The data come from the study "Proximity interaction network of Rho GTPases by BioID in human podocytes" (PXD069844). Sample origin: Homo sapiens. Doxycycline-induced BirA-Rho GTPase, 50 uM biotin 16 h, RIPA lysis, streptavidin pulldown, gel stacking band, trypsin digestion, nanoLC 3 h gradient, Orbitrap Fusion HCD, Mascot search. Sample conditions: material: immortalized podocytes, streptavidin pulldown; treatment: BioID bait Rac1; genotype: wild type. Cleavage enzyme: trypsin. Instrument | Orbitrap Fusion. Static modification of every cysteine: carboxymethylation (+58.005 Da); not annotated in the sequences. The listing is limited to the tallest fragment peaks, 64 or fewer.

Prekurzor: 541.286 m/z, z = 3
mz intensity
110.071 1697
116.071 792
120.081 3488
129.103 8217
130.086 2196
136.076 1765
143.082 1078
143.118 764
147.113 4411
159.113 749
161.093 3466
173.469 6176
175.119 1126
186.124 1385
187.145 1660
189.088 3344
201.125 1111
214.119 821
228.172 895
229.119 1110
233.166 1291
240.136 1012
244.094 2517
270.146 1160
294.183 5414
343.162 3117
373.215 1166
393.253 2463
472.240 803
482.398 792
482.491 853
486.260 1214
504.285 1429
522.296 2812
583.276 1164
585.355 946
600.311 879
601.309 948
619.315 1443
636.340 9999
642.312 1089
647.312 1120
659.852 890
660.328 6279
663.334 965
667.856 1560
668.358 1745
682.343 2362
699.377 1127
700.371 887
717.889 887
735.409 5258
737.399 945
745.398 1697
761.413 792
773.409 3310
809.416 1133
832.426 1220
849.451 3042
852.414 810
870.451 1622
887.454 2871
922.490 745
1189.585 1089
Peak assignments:
147.113	y1
294.183	y2
393.253	y3
522.296	y4
636.340	y5
735.409	y6
849.451	y7
667.856	y11^2
189.088	b2
660.328	b6
773.409	b7
887.454	b8
129.103	y1-18
130.086	y1-17
504.285	y4-18
619.315	y5-17
832.426	y7-17
1189.585	y10-17
270.146	b3-18
642.312	b6-18
161.093	a2
186.124	int(NV-28)
201.125	int(DL-28)
214.119	int(NV)
228.172	int(VK)
229.119	int(DL)
244.094	int(NE)
343.162	int(DLN)
472.240	int(VKED)
486.260	int(KEDL)
120.081	imm. F
668.358	y11^2 iso1
Best match: TSVKEDLNVNEVFK
Certainty: 0.99
Monoisotopic mass: 1620.8359 Da | Explained intensity: 69% | Bonds covered: 10 of 13 | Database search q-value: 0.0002 | Species: Homo sapiens | Neutral mass: 1620.836 Da